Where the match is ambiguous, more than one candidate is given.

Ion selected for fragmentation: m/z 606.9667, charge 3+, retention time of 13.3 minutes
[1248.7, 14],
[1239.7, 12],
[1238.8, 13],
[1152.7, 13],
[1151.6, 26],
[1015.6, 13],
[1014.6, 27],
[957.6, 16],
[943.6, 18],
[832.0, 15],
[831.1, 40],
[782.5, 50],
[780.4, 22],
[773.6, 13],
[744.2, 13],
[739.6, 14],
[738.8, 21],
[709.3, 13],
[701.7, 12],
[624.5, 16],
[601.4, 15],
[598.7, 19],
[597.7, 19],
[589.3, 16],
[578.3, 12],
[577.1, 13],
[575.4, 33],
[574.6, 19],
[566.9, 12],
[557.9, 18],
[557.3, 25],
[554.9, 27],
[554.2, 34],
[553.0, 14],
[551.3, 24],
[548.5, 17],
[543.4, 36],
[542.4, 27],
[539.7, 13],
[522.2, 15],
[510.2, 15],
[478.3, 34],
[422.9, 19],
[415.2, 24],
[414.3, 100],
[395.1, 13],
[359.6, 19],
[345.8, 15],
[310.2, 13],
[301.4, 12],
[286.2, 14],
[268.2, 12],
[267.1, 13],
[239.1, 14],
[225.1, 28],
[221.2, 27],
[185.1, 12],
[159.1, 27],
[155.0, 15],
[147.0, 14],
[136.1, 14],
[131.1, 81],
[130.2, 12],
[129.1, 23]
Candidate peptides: {"SAPSTHSHAYTQHPGIK": "99%"}
Mass error: -1.4 ppm
Cleavages seen: 9 of 16
Precursor neutral mass: 1817.878 Da
Identified fragments: y1+ (147.0); y4+ (414.3); y5+ (551.3); y8+ (943.6); y9+ (1014.6); y10+ (1151.6); y13++ (738.8); y14++ (782.5); y14+++ (522.2); y15++ (831.1); y15+++ (554.2); b2+ (159.1); y1-H2O+ (129.1); y14-H2O++ (773.6); a2+ (131.1); y7+ or b15++ (780.4); Imm-Y (136.1); y4+ isotope (415.2); y9+ isotope (1015.6); y10+ isotope (1152.7)

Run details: The origin of the sample is Homo sapiens. Sample conditions: run type: fraction series; strain: HCCLM3; material: cultured cells; health: hepatocellular carcinoma; medium: DMEM with 10% fetal bovine serum; extract: whole-cell lysate tryptic peptides, high-pH reversed-phase fractionated; fraction: 3. Proteins were cut into peptides with trypsin. Fragmentation by HCD; spectra measured on Q Exactive HF. Low-resolution MS/MS; allow 0.5 m/z on fragment masses.